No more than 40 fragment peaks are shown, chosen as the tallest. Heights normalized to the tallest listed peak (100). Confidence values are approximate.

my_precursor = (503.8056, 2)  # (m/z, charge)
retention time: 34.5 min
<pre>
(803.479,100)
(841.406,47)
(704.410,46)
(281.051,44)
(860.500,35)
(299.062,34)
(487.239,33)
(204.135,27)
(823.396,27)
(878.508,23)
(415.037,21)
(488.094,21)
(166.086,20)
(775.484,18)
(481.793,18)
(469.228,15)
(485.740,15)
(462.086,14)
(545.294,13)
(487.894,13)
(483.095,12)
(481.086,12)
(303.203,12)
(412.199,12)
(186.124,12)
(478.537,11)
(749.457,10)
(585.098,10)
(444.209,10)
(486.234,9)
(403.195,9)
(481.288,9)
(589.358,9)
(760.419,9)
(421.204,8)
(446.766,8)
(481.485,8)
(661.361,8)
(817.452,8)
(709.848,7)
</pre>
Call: TRVFSLVGK - 0.99
Elemental formula: C46H79N13O12
Theoretical neutral mass: 1005.5971 Da
Mass error: -0.5 ppm
Cleavages seen: 4 of 8
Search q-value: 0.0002
Protein's organism: Homo sapiens
Residues the ladder does not order: T1-R2, V3-L6
Peaks accounted for:
<pre>
(803.479,100) b7
(841.406,47) ?
(704.410,46) b6
(281.051,44) ?
(860.500,35) b8
(299.062,34) ?
(487.239,33) ?
(204.135,27) y2
(823.396,27) ?
(878.508,23) ?
(415.037,21) ?
(488.094,21) ?
(166.086,20) ?
(775.484,18) a7
(481.793,18) ?
(469.228,15) ?
(485.740,15) ?
(462.086,14) ?
(545.294,13) ?
(487.894,13) ?
(483.095,12) ?
(481.086,12) ?
(303.203,12) y3
(412.199,12) ?
(186.124,12) y2-H2O
(478.537,11) ?
(749.457,10) y7
(585.098,10) ?
(444.209,10) ?
(486.234,9) ?
(403.195,9) ?
(481.288,9) ?
(589.358,9) ?
(760.419,9) ?
(421.204,8) ?
(446.766,8) ?
(481.485,8) ?
(661.361,8) ?
(817.452,8) ?
(709.848,7) ?
</pre>

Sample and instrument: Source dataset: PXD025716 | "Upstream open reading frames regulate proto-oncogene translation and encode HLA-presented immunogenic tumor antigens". Biological source: Homo sapiens. Sample conditions: material: CD34-enriched hematopoietic progenitor cells from mobilized blood; clinical group: benign (no hematological malignancy); extract: HLA class I peptides (W6/32 immunoaffinity); method: nano-LC-MS/MS, Orbitrap Fusion Lumos, CID, positive. Data were acquired on peptides that had not been treated with a protease. The fragments were produced by CID.